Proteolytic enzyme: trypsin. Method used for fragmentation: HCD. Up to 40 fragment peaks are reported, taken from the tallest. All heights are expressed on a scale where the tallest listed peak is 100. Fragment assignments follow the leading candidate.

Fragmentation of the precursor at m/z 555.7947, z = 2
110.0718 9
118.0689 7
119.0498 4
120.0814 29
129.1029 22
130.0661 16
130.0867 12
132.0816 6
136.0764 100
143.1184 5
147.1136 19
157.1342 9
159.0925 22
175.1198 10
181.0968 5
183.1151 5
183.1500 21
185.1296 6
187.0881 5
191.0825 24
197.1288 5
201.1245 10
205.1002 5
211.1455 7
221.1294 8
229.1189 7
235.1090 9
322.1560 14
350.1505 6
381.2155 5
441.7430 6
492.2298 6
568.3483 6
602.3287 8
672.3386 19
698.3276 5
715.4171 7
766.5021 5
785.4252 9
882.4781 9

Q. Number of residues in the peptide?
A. 9 residues.

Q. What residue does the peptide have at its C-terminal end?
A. Lysine [K].

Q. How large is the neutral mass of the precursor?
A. Multiplying (m/z − 1.00728) by 2 gives a neutral mass of 1109.575 Da.

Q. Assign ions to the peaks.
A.
y1 +K	147.1136
y3 +FS	381.2155
y5 +YQ	672.3386
y6 +I	785.4252
y7 +P	882.4781
y7^2	441.7430
b2 +ID	229.1189
y1-18	129.1029
y1-17	130.0867
a2	201.1245
int. PI-28	183.1500
int. PI	211.1455
int. FS	235.1090
imm F	120.0814
imm Y	136.0764

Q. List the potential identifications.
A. IDPIYQFSK
How sure: firm, 99%
Could also be: n/a

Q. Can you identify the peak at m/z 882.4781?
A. At m/z 882.4781: y7, corresponding to the last 7 residues (PIYQFSK), charge 1+.

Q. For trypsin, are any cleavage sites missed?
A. Missed cleavages: none.